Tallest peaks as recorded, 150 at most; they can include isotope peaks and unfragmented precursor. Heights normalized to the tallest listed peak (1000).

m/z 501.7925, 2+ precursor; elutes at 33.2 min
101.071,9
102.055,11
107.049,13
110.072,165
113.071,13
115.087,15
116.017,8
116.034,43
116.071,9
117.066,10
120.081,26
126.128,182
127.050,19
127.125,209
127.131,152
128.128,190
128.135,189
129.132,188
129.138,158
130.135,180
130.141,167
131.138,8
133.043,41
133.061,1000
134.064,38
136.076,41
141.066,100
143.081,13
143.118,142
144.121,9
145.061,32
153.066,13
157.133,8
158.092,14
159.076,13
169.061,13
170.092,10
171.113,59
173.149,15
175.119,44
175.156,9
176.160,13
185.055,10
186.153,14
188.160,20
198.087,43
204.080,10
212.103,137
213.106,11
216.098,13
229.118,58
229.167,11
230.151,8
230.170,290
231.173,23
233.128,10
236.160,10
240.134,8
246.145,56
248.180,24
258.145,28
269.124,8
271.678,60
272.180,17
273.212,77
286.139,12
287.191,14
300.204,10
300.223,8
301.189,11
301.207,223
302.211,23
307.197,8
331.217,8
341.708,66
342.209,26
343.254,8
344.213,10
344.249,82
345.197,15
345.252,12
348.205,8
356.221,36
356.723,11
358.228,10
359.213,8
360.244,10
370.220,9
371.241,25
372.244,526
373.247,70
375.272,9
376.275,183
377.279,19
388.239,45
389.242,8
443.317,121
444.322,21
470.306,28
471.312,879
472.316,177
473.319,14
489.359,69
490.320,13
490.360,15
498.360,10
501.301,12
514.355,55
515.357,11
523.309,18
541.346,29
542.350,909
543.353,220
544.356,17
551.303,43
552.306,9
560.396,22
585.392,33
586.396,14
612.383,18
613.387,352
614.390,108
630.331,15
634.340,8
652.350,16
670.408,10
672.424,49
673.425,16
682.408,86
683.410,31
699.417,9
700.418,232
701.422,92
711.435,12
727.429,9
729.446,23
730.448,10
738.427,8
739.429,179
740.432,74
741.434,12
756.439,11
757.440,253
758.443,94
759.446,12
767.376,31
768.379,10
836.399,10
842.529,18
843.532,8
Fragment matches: y1 +N 133.061, y2 +L 246.145, b1 +(tmt)-A 301.207, b2 +A 372.244, b3 +V 471.312, b4 +A 542.350, b5 +A 613.387, b6 +S 700.418, b7 +G 757.440, y1-NH3 116.034, y2-NH3 229.118, y3-NH3 286.139, b6-H2O 682.408, b7-H2O 739.429, a1 273.212, a2 344.249, a3 443.317, a4 514.355, a5 585.392, a6 672.424, a7 729.446, int. AA-CO 115.087, int. SG-CO 117.066, int. SG-H2O 127.050, int. AS-H2O 141.066, int. AA 143.081, int. AV-CO 143.118, int. SG 145.061, int. AS 159.076, int. AV 171.113, int. ASG-H2O 198.087, int. ASG 216.098, int. SGL-H2O 240.134, int. SGL 258.145, whole tag 230.170, reporter 126.128, reporter 127.125, reporter 127.131, reporter 128.128, reporter 128.135, reporter 129.132, reporter 129.138, reporter 130.135, reporter 130.141, reporter 131.138, y1 13C 134.064, int. AV-CO 13C 144.121, whole tag 13C 231.173, b1 13C 302.211, a2 13C 345.252, b2 13C 373.247, a3 13C 444.322, b3 13C 472.316, b3 13C2 473.319, a4 13C 515.357, b4 13C 543.353, b4 13C2 544.356, a5 13C 586.396, b5 13C 614.390, a6 13C 673.425, b6-H2O 13C 683.410, b6 13C 701.422, a7 13C 730.448, b7-H2O 13C 740.432, b7-H2O 13C2 741.434, b7 13C 758.443, b7 13C2 759.446
Matches:
1. (tmt)-AAVAASGLN (99%)
PTMs: a TMT 6/10/11-plex tag on the N-terminus
Calculated mass: 1001.5708 Da
Error: -0.4 ppm
Share of listed intensity explained: 83%
Backbone bonds with an ion: 8 of 8
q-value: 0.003
From protein: Transforming growth factor-beta-induced protein ig-h3 (TGFBI, Q15582)
Location: 258-266
Taxon: Homo sapiens
Peptide ends: one end was not made by the enzyme
Residues whose order the peaks leave open: none

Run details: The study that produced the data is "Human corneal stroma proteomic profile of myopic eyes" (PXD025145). Sample origin: Homo sapiens. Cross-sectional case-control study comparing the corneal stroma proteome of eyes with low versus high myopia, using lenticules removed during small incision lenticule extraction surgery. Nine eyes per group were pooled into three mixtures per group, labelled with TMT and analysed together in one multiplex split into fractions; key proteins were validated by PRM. Recorded for this sample: run type: fraction series; material: corneal stroma tissue (surgical lenticule); clinical group: myopia; tmt channels: low myopia (3 pools) and high myopia (3 pools); fraction: fraction 5. Proteins were cut into peptides with trypsin. MS/MS on Q Exactive, fragmentation by HCD.